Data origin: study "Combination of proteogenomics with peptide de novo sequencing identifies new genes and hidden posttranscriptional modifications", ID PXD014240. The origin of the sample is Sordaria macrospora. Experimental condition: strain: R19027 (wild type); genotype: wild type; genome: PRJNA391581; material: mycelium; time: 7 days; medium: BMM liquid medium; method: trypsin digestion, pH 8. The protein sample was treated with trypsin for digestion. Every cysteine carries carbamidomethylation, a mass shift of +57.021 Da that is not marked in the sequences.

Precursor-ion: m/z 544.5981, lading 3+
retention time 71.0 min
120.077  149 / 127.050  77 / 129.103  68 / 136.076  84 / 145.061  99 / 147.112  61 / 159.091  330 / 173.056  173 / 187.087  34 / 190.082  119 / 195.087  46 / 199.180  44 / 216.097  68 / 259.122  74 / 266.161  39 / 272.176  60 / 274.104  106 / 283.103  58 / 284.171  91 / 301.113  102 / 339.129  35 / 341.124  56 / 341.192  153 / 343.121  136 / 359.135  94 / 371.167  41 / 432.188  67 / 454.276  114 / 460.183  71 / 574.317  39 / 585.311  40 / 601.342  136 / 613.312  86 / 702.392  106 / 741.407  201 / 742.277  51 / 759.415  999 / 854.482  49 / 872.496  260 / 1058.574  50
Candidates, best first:
#1 DGQTGDWIGTFLGHK - 99%
Modified residues: none
Molecular formula: C73H106N20O23
Precursor error: -0.9 ppm
Share of listed intensity explained: 74%
Backbone bonds with an ion: 11 of 14
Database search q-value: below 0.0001
Taxon: Sordaria macrospora
Order not fixed by the main ion series: D1-G2, T4-D6
Peak identities: y1-18 at 129.103; a2 at 145.061; y1 at 147.112; imm(W) at 159.091; b2 at 173.056; internal GH at 195.087; y2-18 at 266.161; internal TGD at 274.104; b3-18 at 283.103; y2 at 284.171; b3 at 301.113; y3 at 341.192; internal GDW at 359.135; y4 at 454.276; internal TGDW at 460.183; y5 at 601.342; y6 at 702.392; y7-18 at 741.407; b7-18 at 742.277; y7 at 759.415; y8-18 at 854.482; y8 at 872.496; y9 at 1058.574